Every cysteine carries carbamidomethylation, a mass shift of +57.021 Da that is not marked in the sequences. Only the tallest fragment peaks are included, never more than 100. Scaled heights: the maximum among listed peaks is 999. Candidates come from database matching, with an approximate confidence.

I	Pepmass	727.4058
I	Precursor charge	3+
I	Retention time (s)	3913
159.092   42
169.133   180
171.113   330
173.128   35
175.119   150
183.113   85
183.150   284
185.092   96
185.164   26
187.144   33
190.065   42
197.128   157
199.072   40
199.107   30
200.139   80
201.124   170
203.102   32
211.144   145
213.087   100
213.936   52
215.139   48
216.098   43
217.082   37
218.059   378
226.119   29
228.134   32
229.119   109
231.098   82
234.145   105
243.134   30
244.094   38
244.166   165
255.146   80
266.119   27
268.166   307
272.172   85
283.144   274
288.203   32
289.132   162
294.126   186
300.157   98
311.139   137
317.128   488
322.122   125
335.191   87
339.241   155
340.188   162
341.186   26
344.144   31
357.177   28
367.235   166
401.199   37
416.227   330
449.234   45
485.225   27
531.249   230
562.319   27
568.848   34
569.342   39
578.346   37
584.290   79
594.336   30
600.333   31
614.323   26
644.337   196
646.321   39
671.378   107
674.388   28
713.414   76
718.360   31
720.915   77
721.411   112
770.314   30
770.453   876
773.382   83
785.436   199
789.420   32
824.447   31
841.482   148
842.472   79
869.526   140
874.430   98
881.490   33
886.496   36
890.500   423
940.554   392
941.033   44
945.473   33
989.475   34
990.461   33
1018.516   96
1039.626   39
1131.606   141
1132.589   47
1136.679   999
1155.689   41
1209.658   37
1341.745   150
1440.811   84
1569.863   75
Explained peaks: 234.145 (y2 +SK) | 335.191 (y3 +T) | 449.234 (y4 +N) | 562.319 (y5 +I) | 886.496 (y8 +PVQ) | 1155.689 (y10 +IR) | 578.346 (y10²⁺) | 1341.745 (y12 +GE) | 671.378 (y12²⁺) | 1440.811 (y13 +V) | 720.915 (y13²⁺) | 1569.863 (y14 +E) | 785.436 (y14²⁺) | 890.500 (y16²⁺ +PI) | 941.033 (y17²⁺ +T) | 171.113 (b2 +GL) | 300.157 (b3 +E) | 401.199 (b4 +T) | 159.092 (y3-H2O²⁺) | 569.342 (y10-H2O²⁺) | 881.490 (y16-H2O²⁺) | 721.411 (precursor-H2O³⁺)
Hits:
1) GLETPIEVGEIRPVQINTSK - firm
Theoretical neutral mass: 2179.1848 Da | Error: +4.9 ppm | Explained intensity: 19% | Protein match: Uncharacterized protein (DPMN_118122, A0A9D4JN80) | Protein positions: 2110-2129 | Precursor neutral mass: 2179.196 Da | Peptide ends: one end was not made by the enzyme | Residues whose order the peaks leave open: G1-L2, P5-I6, G9-E10, I11-R12, P13-Q15, S19-K20

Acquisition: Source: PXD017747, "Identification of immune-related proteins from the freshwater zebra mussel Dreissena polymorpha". Organism(s): Dreissena polymorpha. Cleavage enzyme: trypsin. Spectra were acquired on Q Exactive HF.